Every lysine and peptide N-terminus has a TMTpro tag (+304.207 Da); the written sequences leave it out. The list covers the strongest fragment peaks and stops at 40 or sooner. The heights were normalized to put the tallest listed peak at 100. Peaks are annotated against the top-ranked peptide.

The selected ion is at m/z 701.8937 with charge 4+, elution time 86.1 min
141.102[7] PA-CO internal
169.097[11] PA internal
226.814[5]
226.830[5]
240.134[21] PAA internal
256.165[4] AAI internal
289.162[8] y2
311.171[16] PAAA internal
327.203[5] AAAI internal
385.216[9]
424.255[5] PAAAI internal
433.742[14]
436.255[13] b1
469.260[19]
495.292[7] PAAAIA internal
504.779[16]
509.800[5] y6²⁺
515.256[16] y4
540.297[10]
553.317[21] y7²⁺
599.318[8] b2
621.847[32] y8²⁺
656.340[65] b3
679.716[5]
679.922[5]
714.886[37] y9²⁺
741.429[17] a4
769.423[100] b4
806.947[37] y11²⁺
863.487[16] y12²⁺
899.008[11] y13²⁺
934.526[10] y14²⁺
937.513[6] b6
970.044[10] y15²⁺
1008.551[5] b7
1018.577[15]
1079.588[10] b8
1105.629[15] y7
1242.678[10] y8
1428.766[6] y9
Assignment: MYGLPAAAIAIWHSAKPENR
Confidence in the match: almost certain, 99%
PTMs: only the fixed ones
Molecular formula: C116[13C]14H204N30[15N]4O32S
Monoisotopic mass: 2803.5453 Da
Explained intensity: 84%
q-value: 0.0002
Observed mass: 2803.546 Da

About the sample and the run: Proteins were digested with trypsin. Spectra were acquired on Orbitrap Fusion Lumos.